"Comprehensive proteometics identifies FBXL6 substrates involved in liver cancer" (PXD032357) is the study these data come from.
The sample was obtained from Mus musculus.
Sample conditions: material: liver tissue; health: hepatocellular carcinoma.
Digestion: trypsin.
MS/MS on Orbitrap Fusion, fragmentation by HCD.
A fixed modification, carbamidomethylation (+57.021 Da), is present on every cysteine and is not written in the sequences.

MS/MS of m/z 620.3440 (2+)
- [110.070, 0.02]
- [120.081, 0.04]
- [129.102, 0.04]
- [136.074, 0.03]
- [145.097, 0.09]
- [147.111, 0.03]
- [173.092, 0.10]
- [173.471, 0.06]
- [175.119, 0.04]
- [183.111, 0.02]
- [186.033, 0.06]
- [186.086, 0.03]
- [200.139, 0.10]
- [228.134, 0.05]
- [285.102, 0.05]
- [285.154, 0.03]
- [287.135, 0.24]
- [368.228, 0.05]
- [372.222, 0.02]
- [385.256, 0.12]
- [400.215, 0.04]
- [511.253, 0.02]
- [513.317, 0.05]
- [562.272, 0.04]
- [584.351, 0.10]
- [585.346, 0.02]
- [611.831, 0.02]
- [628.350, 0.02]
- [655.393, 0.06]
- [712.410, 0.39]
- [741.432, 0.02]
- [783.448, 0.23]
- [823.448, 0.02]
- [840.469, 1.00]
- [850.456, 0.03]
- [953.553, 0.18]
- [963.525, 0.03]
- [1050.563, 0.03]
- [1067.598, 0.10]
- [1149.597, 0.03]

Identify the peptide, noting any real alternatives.
1. TANLGAGAAQPLR (secure, 99%)

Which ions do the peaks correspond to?
840.469 -> y9; 712.410 -> y7; 287.135 -> b3; 783.448 -> y8; 953.553 -> y10; 385.256 -> y3; 173.092 -> b2; 584.351 -> y5; 200.139 -> internal NL-CO; 1067.598 -> y11; 145.097 -> a2; 655.393 -> y6; 228.134 -> internal NL; 513.317 -> y4; 368.228 -> y3-NH3; 175.119 -> y1; 400.215 -> b4; 285.154 -> internal NLG; 1050.563 -> y11-NH3; 186.086 -> internal AN; 611.831 -> p-NH3++; 511.253 -> b6-NH3; 372.222 -> a4; 823.448 -> y9-NH3

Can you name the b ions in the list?
b2, b3 and b4.

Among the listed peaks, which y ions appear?
y1, y3, y4, y5, y6, y7, y8, y9, y10 and y11.

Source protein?
Apolipoprotein E (Apoe, P08226), residues 202 to 214.